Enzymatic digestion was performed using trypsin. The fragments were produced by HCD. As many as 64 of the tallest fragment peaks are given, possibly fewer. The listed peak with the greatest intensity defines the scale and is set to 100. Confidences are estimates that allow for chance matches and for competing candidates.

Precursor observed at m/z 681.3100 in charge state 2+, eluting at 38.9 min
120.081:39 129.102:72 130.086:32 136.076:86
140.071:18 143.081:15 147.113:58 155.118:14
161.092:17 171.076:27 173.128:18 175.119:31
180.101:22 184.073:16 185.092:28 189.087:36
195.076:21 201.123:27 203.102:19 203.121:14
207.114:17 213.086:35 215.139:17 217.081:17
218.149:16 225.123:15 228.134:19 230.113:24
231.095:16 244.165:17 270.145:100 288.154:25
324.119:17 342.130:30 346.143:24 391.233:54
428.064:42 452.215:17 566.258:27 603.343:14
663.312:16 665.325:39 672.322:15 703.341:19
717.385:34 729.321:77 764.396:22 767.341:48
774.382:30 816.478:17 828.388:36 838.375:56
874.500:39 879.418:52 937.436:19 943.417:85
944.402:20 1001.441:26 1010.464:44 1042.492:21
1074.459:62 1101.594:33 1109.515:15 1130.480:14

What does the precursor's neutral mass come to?
M = (m/z − 1.00728) × 2 = 1360.605 Da.

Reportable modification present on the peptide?
Yes, this peptide carries oxidation on M10.

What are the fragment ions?
129.10 = y1-18 | 130.09 = y1-17 | 136.08 = Y immonium | 147.11 = y1 | 161.09 = a2 | 171.08 = b2-18 | 189.09 = b2 | 201.12 = y2-17 | 218.15 = y2 | 270.15 = b3-18 | 288.15 = b3 | 346.14 = VMD internal | 452.22 = y4 | 566.26 = y5 | 665.33 = y6-64 | 729.32 = y6 | 764.40 = y7-64 | 828.39 = y7 | 879.42 = y8-64 | 943.42 = y8 | 1010.46 = y9-64 | 1074.46 = y9

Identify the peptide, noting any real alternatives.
{"STVMDVYNSM[+15.9949]AK": "99%"}

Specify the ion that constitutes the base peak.
The ion at m/z 270.145 is b3-18, corresponding to the first 3 residues (STV), charge 1+ after loss of water.

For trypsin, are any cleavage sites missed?
No, none.

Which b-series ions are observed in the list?
b2 and b3.

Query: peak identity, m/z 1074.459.
m/z 1074.459 is y9: the last 9 residues (MDVYNSMAK), charge 1+.